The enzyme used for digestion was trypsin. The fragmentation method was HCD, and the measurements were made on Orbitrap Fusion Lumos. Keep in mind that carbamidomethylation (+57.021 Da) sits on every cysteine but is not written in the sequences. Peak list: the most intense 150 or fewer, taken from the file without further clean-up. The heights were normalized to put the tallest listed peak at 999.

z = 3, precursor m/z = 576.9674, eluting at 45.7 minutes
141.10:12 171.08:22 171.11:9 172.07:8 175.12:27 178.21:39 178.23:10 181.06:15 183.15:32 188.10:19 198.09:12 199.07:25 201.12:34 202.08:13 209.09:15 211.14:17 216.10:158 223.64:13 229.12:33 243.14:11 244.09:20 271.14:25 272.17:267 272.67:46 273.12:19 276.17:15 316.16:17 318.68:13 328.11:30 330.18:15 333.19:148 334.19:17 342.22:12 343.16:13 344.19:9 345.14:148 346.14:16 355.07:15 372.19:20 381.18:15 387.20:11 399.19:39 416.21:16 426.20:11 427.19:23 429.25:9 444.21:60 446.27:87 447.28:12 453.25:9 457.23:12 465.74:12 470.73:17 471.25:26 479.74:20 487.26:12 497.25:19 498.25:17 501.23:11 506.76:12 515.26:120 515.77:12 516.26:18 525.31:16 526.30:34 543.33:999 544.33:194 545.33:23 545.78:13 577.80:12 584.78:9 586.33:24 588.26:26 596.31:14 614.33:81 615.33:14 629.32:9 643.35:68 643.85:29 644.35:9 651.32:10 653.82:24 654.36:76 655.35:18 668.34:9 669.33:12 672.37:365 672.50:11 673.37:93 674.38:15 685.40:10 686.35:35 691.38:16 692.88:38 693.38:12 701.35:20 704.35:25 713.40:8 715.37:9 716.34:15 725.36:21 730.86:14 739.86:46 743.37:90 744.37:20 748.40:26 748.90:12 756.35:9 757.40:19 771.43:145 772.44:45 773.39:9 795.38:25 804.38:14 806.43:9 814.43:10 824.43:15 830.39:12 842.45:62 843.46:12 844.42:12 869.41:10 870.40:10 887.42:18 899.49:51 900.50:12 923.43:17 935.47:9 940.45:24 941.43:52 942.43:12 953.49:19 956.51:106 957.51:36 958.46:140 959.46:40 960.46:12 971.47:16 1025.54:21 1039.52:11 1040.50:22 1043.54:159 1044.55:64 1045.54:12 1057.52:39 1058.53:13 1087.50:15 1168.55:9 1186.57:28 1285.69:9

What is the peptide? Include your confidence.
{"TNEVK(+114.04)SGGAVEPLGTR": 0.99}

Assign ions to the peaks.
175.12 → y1
276.17 → y2
333.19 → y3
446.27 → y4
223.64 → y4^2+
543.33 → y5
272.17 → y5^2+
672.37 → y6
771.43 → y7
899.49 → y9
956.51 → y10
1043.54 → y11
1285.69 → y12
643.35 → y12^2+
692.88 → y13^2+
757.40 → y14^2+
814.43 → y15^2+
216.10 → b2
345.14 → b3
444.21 → b4
686.35 → b5
830.39 → b7
887.42 → b8
958.46 → b9
479.74 → b9^2+
1057.52 → b10
1186.57 → b11
316.16 → y3-NH3
429.25 → y4-NH3
525.31 → y5-H2O
526.30 → y5-NH3
654.36 → y6-H2O
1025.54 → y11-H2O
748.40 → y14-H2O^2+
198.09 → b2-H2O
199.07 → b2-NH3
328.11 → b3-NH3
426.20 → b4-H2O
427.19 → b4-NH3
668.34 → b5-H2O
669.33 → b5-NH3
756.35 → b6-NH3
869.41 → b8-H2O
870.40 → b8-NH3
940.45 → b9-H2O
941.43 → b9-NH3
470.73 → b9-H2O^2+
1039.52 → b10-H2O
1040.50 → b10-NH3
1168.55 → b11-H2O
584.78 → b11-H2O^2+
188.10 → a2
416.21 → a4
171.11 → internal-AV
183.15 → internal-PL-CO
201.12 → internal-EV-CO
202.08 → internal-SGG
211.14 → internal-PL
229.12 → internal-EV
244.09 → internal-NE
273.12 → internal-SGGA
330.18 → internal-K(+114.04)S
342.22 → internal-VK(+114.04)
343.16 → internal-NEV
453.25 → internal-EVK(+114.04)-H2O
471.25 → internal-EVK(+114.04)
272.67 → y5^2+ M+1
334.19 → y3 M+1
346.14 → b3 M+1
447.28 → y4 M+1
544.33 → y5 M+1
545.33 → y5 M+2
643.85 → y12^2+ M+1
644.35 → y12^2+ M+2
655.35 → y6-H2O M+1
673.37 → y6 M+1
674.38 → y6 M+2
693.38 → y13^2+ M+1
748.90 → y14-H2O^2+ M+1
772.44 → y7 M+1
900.50 → y9 M+1
942.43 → b9-NH3 M+1
957.51 → y10 M+1
959.46 → b9 M+1
960.46 → b9 M+2
1044.55 → y11 M+1
1058.53 → b10 M+1

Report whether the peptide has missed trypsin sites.
No site was missed.

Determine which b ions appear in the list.
b2, b3, b4, b5, b7, b8, b9, b10 and b11.